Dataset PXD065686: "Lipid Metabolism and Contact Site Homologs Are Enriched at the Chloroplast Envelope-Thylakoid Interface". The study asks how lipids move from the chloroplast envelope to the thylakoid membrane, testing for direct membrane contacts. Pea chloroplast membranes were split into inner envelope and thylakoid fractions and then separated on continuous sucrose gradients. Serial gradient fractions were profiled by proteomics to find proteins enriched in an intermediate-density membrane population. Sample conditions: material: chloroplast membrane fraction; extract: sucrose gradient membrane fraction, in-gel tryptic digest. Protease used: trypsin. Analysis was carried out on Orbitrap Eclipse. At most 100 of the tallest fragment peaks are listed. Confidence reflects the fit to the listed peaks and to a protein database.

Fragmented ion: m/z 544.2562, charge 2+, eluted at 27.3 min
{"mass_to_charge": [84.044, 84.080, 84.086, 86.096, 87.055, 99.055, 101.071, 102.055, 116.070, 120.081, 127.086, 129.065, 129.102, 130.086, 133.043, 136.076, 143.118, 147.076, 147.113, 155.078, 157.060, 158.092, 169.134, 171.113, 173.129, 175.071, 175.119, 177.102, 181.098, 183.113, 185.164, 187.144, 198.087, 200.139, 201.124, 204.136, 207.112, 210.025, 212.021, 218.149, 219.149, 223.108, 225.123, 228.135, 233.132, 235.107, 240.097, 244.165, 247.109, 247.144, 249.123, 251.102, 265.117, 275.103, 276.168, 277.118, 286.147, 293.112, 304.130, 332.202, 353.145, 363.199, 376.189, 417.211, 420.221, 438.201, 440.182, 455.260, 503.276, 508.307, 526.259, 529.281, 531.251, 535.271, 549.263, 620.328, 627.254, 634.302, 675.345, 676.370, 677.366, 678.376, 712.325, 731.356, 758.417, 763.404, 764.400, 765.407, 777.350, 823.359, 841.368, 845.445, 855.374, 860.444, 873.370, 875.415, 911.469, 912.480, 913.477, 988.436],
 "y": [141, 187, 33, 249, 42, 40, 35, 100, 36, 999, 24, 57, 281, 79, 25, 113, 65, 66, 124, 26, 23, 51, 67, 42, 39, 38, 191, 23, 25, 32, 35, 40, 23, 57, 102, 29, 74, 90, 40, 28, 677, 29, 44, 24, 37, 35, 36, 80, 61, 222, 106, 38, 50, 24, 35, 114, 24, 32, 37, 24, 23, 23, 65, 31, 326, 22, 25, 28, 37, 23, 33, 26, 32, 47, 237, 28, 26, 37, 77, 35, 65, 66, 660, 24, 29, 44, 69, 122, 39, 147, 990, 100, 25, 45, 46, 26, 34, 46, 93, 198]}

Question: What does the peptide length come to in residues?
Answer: 9 residues.

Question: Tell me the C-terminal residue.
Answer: Arginine [R].

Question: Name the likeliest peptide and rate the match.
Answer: VFEYEGSTR
How sure: 0.99
Other possibilities: nothing close

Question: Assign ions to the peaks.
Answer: E-H2O immonium = 84.04, E immonium = 102.06, F immonium = 120.08, Y immonium = 136.08, y1-NH3+ = 158.09, y1+ = 175.12, a2+ = 219.15, b2+ = 247.14, int. FE-CO = 249.12, int. EY-CO = 265.12, int. EY-H2O = 275.10, y2+ = 276.17, int. FE = 277.12, int. EY = 293.11, y3+ = 363.20, b3+ = 376.19, y4+ = 420.22, int. FEY = 440.18, y5-H2O+ = 531.25, y5+ = 549.26, y6+ = 712.33, y7-H2O+ = 823.36, y7+ = 841.37, y8+ = 988.44

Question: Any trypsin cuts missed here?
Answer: No missed sites.